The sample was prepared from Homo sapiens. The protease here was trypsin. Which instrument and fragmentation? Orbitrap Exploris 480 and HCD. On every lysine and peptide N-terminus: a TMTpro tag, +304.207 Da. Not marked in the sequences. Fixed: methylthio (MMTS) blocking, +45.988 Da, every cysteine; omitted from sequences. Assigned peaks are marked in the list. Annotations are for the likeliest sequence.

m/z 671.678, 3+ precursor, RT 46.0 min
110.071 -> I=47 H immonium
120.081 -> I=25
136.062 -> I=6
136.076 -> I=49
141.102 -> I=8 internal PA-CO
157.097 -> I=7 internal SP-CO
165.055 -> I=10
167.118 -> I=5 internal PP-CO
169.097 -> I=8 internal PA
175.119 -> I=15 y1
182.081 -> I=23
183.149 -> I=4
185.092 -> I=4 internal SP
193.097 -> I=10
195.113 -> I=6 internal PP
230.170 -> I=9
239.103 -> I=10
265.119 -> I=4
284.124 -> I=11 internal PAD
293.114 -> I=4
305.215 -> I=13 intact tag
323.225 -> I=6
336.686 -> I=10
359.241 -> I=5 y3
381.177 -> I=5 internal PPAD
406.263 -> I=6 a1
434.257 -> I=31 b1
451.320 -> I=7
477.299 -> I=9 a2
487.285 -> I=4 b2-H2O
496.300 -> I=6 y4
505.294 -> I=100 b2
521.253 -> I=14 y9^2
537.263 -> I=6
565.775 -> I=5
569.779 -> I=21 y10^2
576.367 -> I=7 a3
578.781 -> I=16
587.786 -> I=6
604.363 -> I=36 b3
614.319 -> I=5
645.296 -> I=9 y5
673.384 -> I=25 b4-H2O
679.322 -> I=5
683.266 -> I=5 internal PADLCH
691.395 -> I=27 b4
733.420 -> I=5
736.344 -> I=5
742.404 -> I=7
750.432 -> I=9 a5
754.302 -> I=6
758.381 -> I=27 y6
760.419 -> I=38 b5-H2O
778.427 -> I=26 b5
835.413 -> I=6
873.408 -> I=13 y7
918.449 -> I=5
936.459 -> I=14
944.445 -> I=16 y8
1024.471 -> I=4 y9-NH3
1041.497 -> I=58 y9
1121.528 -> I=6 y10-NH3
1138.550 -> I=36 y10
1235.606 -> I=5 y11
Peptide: EAVSSPPPADLCHALR
Probability correct: 99%
Monoisotopic mass: 2012.0144 Da; Share of listed intensity explained: 71%; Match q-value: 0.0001; Species: Homo sapiens; Precursor neutral mass: 2012.012 Da; Cleavage: one end was not made by the enzyme; Residues whose order the peaks leave open: A14-L15